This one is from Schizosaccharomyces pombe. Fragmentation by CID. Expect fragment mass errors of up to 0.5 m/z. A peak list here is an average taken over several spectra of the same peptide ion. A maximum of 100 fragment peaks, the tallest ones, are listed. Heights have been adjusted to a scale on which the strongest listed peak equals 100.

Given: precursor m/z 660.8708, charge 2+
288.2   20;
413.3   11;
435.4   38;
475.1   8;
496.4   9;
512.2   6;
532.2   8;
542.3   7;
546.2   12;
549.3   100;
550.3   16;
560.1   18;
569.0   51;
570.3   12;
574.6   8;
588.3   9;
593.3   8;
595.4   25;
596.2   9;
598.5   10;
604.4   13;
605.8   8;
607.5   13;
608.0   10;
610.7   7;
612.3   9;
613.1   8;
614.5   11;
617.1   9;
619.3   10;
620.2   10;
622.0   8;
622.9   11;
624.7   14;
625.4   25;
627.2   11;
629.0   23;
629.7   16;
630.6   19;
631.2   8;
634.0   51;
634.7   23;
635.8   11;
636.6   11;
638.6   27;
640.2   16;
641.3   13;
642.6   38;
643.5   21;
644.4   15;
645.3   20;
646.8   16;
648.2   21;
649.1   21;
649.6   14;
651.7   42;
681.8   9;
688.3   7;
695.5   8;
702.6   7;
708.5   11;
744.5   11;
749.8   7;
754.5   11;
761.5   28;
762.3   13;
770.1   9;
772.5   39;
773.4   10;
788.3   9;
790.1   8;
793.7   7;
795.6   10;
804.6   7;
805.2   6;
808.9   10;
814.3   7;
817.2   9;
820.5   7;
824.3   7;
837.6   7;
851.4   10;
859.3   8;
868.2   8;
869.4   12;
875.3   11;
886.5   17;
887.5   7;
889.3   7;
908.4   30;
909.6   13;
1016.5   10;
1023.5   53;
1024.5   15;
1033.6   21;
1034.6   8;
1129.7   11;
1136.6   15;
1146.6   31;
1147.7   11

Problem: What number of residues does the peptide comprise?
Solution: 11 residues in total.

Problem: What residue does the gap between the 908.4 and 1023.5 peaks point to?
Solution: The separation is 115.1, consistent with aspartate (D) at residue mass 115.0.

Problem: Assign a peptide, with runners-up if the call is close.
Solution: LAIDM[+15.9949]VINFIR (0.99)

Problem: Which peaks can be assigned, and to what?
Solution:
288.2 → y2+
413.3 → b4+
435.4 → y3+
512.2 → y8++
542.3 → b5-H2O+
549.3 → y4+
550.3 → y4+ isotope
569.0 → y9++
604.4 → y10++
651.7 → prec-H2O++
761.5 → y6+
772.5 → b7+
773.4 → b7+ isotope
869.4 → b8-NH3+
886.5 → b8+
887.5 → b8+ isotope
908.4 → y7+
909.6 → y7+ isotope
1016.5 → b9-NH3+
1023.5 → y8+
1024.5 → y8+ isotope
1033.6 → b9+
1034.6 → b9+ isotope
1136.6 → y9+
1146.6 → b10+
1147.7 → b10+ isotope